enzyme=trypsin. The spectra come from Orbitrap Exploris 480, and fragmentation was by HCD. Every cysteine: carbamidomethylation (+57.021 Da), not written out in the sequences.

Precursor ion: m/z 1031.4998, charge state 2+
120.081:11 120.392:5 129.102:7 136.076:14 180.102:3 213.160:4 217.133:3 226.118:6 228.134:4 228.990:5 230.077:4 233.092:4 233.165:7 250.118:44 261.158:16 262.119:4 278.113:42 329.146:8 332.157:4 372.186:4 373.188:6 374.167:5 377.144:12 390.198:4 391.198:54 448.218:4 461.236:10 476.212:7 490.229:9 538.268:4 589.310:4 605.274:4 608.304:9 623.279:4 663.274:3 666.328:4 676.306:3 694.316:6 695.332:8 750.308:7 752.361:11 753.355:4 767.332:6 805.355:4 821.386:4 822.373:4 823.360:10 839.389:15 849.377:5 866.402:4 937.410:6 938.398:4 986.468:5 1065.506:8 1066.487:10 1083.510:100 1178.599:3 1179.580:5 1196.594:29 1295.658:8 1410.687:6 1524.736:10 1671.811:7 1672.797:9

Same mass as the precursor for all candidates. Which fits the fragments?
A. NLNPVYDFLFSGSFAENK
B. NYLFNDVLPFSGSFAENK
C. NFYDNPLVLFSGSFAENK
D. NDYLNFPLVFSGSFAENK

B, namely NYLFNDVLPFSGSFAENK.

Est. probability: 99%
Annotated peaks: F immonium at 120.081, y1-H2O at 129.102, Y immonium at 136.076, int VL at 213.160, int ND at 230.077, a2 at 250.118, y2 at 261.158, int FN at 262.119, b2 at 278.113, int NDV at 329.146, y3-H2O at 372.186, b3-H2O at 373.188, b3-NH3 at 374.167, int FND at 377.144, y3 at 390.198, b3 at 391.198, y4 at 461.236, int FNDV at 476.212, int LFND at 490.229, b4 at 538.268, y5 at 608.304, int PFSGSF at 623.279, y6 at 695.332, b6-NH3 at 750.308, y7 at 752.361, b6 at 767.332, y8-H2O at 821.386, y8-NH3 at 822.373, y8 at 839.389, b7-NH3 at 849.377, b7 at 866.402, y9 at 986.468, y10-H2O at 1065.506, y10-NH3 at 1066.487, y10 at 1083.510, y11-H2O at 1178.599, y11-NH3 at 1179.580, y11 at 1196.594, y12 at 1295.658, y13 at 1410.687, y14 at 1524.736, y15 at 1671.811, b15 at 1672.797